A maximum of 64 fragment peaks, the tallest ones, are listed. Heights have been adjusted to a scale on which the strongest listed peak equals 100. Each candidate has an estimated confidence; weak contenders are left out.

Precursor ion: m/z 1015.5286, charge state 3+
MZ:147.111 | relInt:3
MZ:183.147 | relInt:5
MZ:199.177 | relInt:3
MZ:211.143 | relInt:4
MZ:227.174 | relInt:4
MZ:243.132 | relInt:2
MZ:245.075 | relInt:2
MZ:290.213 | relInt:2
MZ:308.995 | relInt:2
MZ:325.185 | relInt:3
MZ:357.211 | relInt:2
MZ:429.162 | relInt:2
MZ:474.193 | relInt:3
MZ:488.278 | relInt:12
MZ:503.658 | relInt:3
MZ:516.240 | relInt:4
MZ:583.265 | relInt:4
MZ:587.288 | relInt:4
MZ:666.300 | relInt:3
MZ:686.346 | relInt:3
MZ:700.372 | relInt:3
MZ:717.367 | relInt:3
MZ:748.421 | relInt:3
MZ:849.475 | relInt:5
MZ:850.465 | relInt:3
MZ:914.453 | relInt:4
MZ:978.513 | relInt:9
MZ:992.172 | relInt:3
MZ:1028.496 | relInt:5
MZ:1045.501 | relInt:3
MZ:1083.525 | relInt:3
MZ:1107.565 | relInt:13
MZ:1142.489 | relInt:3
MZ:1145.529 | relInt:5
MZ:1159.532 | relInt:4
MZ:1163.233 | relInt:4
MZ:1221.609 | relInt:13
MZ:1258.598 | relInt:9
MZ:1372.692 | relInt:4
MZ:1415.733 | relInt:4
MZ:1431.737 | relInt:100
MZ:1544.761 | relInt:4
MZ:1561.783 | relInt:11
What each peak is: {"147.111": "y1", "488.278": "y4", "748.421": "y6", "849.475": "y7", "978.513": "y8", "1107.565": "y9", "1221.609": "y10", "1431.737": "y12", "227.174": "b2", "587.288": "b5", "700.372": "b6", "1028.496": "b10", "1159.532": "b11", "1258.598": "b12", "357.211": "y3-NH3", "1142.489": "b11-NH3", "199.177": "a2", "183.147": "int. PL-CO", "211.143": "int. PL", "243.132": "int. LE", "325.185": "int. PLN", "583.265": "int. PLNEE"}
Putative peptide: LLDNMIGVGDMVLLEPLNEETFINNLK, 0.99
Modifications: none | Mass error: +1.0 ppm | Intensity explained: 74% | Backbone bonds with an ion: 14 of 26 | Protein: Unconventional myosin-Ib (MYO1B, O43795) | Location: 10-36 | Species: Homo sapiens | Precursor neutral mass: 3043.564 Da | Order not shown by the fragments: D3-M5, G7-D10, L13-E15, P16-L17, F22-I23, N24-L26

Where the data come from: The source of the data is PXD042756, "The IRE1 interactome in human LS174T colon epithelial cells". The biological source of the sample is Homo sapiens. Sample conditions: strain: LS174T; material: colon epithelial cell line. The digestion used trypsin. The experiment used Q Exactive as its mass spectrometer. Note that fragments of known charge are reported as if singly charged.